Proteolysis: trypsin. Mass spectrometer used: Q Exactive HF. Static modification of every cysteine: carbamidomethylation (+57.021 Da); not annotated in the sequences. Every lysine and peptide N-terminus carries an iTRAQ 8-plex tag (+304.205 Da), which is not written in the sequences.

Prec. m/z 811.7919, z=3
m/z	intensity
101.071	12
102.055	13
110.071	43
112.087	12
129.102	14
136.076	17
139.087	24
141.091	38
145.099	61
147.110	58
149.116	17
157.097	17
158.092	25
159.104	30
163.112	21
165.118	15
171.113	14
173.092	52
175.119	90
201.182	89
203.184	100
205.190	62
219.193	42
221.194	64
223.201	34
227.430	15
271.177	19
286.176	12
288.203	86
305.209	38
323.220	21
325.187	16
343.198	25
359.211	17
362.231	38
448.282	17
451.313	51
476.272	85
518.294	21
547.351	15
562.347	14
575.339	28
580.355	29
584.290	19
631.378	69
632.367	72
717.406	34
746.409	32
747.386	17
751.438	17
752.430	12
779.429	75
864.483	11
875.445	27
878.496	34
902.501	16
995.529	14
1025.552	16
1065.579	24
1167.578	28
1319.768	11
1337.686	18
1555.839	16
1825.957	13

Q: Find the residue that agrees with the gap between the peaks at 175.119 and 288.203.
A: The distance between the peaks is 113.084, which fits the residue mass of leucine or isoleucine (L/I), 113.084.

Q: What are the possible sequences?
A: GNVGFVFTKEDLTEIR (prob. 0.99)

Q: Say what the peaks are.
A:
175.119 → y1
288.203 → y2
518.294 → y4
631.378 → y5
746.409 → y6
875.445 → y7
1555.839 → y10
362.231 → b1
476.272 → b2
575.339 → b3
632.367 → b4
779.429 → b5
878.496 → b6
1025.552 → b7
158.092 → y1-17
271.177 → y2-17
448.282 → a2
547.351 → a3
751.438 → a5
102.055 → imm(E)
112.087 → imm(R-17)
305.209 → cleaved tag

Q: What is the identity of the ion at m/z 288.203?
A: The peak at m/z 288.203 is assigned to y2, which represents the last 2 residues (IR), charge 1+.

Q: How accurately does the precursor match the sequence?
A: A theoretical m/z of 811.7914 puts the error at +0.6 ppm.